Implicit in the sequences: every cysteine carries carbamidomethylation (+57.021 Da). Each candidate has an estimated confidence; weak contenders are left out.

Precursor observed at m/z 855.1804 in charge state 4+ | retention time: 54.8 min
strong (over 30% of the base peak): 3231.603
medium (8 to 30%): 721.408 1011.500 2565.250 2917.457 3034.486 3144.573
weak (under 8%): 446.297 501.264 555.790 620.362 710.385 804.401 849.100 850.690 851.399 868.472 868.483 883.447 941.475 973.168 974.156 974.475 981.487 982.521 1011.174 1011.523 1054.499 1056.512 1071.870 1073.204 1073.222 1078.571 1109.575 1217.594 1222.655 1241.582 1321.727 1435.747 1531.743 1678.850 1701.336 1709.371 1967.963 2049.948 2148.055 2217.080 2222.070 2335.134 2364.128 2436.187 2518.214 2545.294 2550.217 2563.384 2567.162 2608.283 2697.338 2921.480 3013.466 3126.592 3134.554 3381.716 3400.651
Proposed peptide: SVSLNPVNFDKTFSFDHQTGITNFTSSVSLK
Reliability: 0.90
Modifications: none | Molecular formula: C153H233N39O50 | Theoretical neutral mass: 3416.6888 Da | Mass error: +1.1 ppm | Bonds covered: 13 of 30 | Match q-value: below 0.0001 | Organism: Chryseobacterium nematophagum | Order not fixed by the main ion series: S1-V2, P6-K11, T12-S14, F15-G20, V28-K31
Annotation:
446.30	y_4
620.36	y_6
721.41	y_7
868.47	y_8
982.52	y_9
941.48	y_17^2
2217.08	y_20
2917.46	y_26
973.17	y_26^3
1011.17	y_27^3
3144.57	y_28
3231.60	y_29
501.26	b_5
2222.07	b_20
2335.13	b_21
2436.19	b_22
2550.22	b_23
2697.34	b_24
3013.47	y_27-H2O
3126.59	y_28-H2O
1056.51	b_10-NH3
850.69	p-H2O^4
1011.50	y_27^3 13C
Probably mixed in: IQIDNHQFILVDANGSSPFATFK/3 at m/z 854.77, with y_6 710.39, b_9 1109.58, b_10 1222.66, y_12 1241.58, b_11 1321.73, b_15 1678.85

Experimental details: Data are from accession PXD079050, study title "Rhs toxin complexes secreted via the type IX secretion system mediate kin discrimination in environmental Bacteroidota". Sample species: Chryseobacterium nematophagum. The sample: material: culture supernatant (secreted proteins); genotype: wild type; time: overnight culture; extract: TCA precipitation. Digestion enzyme: trypsin. Spectrometer: timsTOF HT.